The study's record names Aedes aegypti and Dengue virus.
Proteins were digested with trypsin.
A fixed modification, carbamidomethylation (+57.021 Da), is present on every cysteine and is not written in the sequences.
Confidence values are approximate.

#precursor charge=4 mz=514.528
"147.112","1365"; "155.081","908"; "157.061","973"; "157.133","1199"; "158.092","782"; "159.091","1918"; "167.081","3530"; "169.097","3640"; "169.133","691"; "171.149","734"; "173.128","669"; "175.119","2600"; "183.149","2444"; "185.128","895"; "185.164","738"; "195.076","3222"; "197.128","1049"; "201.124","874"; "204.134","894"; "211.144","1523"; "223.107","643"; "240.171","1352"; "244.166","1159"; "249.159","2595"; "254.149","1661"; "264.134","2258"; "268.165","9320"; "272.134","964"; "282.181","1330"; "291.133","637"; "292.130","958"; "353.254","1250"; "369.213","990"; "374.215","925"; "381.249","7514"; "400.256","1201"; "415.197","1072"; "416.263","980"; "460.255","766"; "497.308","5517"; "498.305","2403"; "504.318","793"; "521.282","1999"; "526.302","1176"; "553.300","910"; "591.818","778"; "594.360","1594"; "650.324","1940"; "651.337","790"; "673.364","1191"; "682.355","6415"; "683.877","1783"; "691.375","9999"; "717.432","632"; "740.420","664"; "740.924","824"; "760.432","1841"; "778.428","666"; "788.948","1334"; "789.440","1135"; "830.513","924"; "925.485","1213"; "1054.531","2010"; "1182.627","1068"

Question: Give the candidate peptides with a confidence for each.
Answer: IYSDPLALKEFKEFAAGR
Reliability: high

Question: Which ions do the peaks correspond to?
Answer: {"y1-17": 158.092, "y1": 175.119, "a2": 249.159, "y4": 374.215, "y5": 521.282, "y14^3": 526.302, "y10^2": 591.818, "y6": 650.324, "y12^2": 683.877, "y13^2": 740.420, "y13^2 iso1": 740.924, "y7": 778.428, "y14^2": 788.948, "y8": 925.485, "y9": 1054.531, "y10": 1182.627}

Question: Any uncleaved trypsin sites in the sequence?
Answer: Count: 2. Location: after K9 and K12.

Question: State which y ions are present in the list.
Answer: y1, y4, y5, y6, y7, y8, y9, y10, y12, y13 and y14.

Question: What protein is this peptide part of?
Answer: Genome polyprotein (A0A1S6Q9R3, Dengue virus), residues 2075 to 2092 (not unique: other genes encoding it, 174).